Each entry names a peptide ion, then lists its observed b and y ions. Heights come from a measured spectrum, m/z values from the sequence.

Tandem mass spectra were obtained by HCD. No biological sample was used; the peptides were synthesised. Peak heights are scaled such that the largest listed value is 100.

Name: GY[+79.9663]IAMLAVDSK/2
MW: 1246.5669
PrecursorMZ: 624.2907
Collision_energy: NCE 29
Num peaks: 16
147.113 8 y1
234.145 15 y2
301.058 100 b2
349.172 21 y3
414.142 51 b3
448.240 18 y4
485.180 35 b4
519.277 36 y5
616.220 10 b5
632.361 45 y6
729.304 4 b6
763.402 56 y7
800.341 4 b7
834.439 90 y8
899.410 3 b8
947.523 36 y9

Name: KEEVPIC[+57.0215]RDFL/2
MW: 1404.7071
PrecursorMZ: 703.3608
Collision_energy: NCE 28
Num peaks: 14
258.145 10 b2
387.187 9 b3
460.737 4 y7++
486.256 25 b4
550.298 3 y4
564.279 9 b9++
637.814 6 b10++
696.393 1 b6
710.329 5 y5
823.413 3 y6
920.466 100 y7
1019.534 11 y8
1148.577 13 y9
1277.620 10 y10

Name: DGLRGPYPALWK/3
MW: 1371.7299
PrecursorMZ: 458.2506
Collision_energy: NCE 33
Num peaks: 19
147.113 16 y1
173.056 5 b2
250.135 4 b5++
298.661 16 b6++
307.687 62 y5++
333.192 67 y2
380.193 4 b7++
428.719 1 b8++
442.241 11 b4
446.276 33 y3
499.262 41 b5
517.313 46 y4
544.306 5 y9++
596.315 5 b6
600.848 7 y10++
614.366 100 y5
629.359 5 y11++
759.378 52 b7
777.429 3 y6